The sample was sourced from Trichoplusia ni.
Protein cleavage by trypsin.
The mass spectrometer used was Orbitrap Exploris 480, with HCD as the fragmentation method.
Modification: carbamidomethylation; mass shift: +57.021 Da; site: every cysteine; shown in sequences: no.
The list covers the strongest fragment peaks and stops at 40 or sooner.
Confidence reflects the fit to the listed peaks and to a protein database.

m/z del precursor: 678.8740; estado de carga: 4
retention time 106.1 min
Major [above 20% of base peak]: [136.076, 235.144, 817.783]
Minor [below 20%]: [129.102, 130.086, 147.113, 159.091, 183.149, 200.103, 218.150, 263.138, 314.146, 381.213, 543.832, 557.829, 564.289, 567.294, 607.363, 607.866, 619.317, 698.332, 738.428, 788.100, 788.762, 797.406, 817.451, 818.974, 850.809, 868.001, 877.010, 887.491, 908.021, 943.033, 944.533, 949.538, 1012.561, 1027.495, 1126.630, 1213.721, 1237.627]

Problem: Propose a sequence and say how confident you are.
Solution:
1) YVAQNLHLARPLVPLETVMWYAK - very high, 99%

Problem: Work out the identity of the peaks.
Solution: y1-H2O (129.102), y1-NH3 (130.086), immonium Y (136.076), y1 (147.113), immonium W (159.091), internal AQ (200.103), y2 (218.150), a2 (235.144), b2 (263.138), internal AQN (314.146), y3 (381.213), y4 (567.294), y10++ (619.317), y5 (698.332), b13++ (738.428), y6 (797.406), y21+++ (817.451), y21+++ isotope (817.783), y15++ (887.491), b16++ (908.021), b17-H2O++ (949.538), y17++ (1012.561), y8 (1027.495), y10 (1237.627)